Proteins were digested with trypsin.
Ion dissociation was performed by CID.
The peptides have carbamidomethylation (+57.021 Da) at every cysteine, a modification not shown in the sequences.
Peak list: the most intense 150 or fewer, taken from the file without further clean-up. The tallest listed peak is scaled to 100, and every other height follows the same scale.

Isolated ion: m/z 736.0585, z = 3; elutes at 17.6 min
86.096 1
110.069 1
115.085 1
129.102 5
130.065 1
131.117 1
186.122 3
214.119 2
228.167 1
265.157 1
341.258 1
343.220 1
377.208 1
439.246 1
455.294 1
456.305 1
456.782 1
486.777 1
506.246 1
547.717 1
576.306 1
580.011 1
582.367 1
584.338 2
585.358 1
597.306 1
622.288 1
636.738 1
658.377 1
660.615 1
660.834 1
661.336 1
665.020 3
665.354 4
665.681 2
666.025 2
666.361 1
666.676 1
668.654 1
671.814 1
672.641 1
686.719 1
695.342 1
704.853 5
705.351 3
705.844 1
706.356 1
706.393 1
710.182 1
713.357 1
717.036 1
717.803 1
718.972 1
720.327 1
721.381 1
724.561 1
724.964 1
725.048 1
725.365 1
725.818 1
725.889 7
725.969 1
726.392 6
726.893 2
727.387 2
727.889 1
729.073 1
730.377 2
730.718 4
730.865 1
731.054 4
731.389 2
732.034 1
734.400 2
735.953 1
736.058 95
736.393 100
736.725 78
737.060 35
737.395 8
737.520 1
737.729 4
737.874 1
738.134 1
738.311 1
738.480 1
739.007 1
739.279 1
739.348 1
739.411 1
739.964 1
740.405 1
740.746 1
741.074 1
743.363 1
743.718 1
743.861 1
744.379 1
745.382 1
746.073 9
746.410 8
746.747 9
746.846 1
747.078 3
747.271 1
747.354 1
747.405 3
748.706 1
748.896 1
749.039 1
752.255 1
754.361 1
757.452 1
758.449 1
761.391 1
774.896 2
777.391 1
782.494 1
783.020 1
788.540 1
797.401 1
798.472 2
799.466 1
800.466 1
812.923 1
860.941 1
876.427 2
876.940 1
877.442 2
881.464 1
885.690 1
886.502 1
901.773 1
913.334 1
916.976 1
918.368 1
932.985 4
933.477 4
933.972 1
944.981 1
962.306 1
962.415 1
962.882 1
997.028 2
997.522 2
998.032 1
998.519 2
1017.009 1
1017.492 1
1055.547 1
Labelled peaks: 658.38: y(6) | 757.45: y(7) | 886.50: y(8) | 576.31: y(10)(2+) | 704.85: y(12)(2+) | 761.39: y(13)(2+) | 876.43: y(15)(2+) | 932.99: y(16)(2+) | 997.03: y(17)(2+) | 665.02: y(17)(3+) | 214.12: b(2) | 455.29: b(4) | 584.34: b(5) | 798.47: b(7) | 1055.55: b(9) | 660.83: b(11)(2+) | 725.37: b(12)(2+) | 774.90: b(13)(2+) | 186.12: a(2) | 730.38: precursor-17(3+) | 736.06: precursor(3+) | 86.10: immonium L/I | 110.07: immonium H | 661.34: b(11)(2+) iso1 | 665.35: y(17)(3+) iso1 | 705.35: y(12)(2+) iso1 | 730.72: precursor-17(3+) iso1 | 731.05: precursor-17(3+) iso2 | 731.39: precursor-17(3+) iso3 | 736.39: precursor(3+) iso1 | 736.73: precursor(3+) iso2 | 737.06: precursor(3+) iso3 | 758.45: y(7) iso1 | 997.52: y(17)(2+) iso1 | 998.03: y(17)(2+) iso2
Assignment: NVKIETLPCHQEVELAAVR (firm)
Precursor mass error: -1.8 ppm